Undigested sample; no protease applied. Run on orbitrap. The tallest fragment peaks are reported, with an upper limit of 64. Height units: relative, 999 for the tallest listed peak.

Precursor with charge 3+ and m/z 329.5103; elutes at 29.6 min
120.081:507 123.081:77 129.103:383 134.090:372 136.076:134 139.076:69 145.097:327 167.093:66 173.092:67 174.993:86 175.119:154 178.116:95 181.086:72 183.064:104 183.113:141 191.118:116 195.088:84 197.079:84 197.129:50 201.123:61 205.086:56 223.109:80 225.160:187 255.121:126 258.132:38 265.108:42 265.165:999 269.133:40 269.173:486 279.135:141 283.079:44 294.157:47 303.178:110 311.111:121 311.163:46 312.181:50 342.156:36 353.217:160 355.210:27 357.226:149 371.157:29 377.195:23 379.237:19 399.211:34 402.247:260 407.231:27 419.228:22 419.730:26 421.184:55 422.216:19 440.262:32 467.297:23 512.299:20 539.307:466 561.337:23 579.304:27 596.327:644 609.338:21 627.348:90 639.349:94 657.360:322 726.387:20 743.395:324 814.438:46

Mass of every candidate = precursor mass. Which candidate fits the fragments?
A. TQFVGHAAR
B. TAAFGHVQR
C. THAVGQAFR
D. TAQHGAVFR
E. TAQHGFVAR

Candidate B: TAAFGHVQR.

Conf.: 99%
Peak identities: 120.081 is imm(F); 145.097 is a2+; 173.092 is b2+; 175.119 is y1+; 294.157 is int. GHV; 303.178 is y2+; 342.156 is int. FGH; 399.211 is y7-NH3++; 402.247 is y3+; 422.216 is int. GHVQ; 539.307 is y4+; 579.304 is y5-NH3+; 596.327 is y5+; 743.395 is y6+; 814.438 is y7+